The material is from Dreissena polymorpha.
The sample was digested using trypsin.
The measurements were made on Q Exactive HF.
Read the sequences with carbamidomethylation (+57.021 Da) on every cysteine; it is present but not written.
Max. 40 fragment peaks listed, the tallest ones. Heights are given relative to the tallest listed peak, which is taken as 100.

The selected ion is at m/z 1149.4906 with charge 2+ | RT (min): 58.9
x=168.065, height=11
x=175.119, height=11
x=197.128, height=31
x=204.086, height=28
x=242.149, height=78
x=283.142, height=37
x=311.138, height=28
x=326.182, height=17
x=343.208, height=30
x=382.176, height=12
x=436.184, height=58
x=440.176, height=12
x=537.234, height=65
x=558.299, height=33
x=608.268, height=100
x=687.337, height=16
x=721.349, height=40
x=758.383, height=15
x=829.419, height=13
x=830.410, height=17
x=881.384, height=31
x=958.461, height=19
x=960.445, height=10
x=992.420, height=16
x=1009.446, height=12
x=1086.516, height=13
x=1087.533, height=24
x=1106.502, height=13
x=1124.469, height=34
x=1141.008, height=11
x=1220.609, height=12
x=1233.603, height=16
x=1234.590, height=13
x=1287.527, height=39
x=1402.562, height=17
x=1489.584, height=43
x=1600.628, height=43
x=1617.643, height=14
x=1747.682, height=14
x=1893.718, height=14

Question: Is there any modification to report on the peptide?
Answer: No modification to report.

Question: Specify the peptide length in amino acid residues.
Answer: Peptide length = 19 residues.

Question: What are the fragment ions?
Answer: 436.184 [y3] | 537.234 [y4] | 608.268 [y5] | 721.349 [y6] | 881.384 [y7] | 1009.446 [y8] | 1124.469 [y9] | 1287.527 [y10] | 1402.562 [y11] | 1489.584 [y12] | 1617.643 [y13] | 242.149 [b3] | 992.420 [y8-NH3] | 1600.628 [y13-NH3] | 283.142 [int YF-CO] | 311.138 [int YF]

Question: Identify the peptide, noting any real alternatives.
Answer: AAVYFEQSDYDQCIATCEK
ID confidence: confident, 99%
Other contenders: n/a

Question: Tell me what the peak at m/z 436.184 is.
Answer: The ion at m/z 436.184 is y3, corresponding to the last 3 residues (CEK), charge 1+.

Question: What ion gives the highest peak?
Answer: Identity of m/z 608.268: y5 - the last 5 residues (ATCEK), charge 1+.

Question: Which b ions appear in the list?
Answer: b3.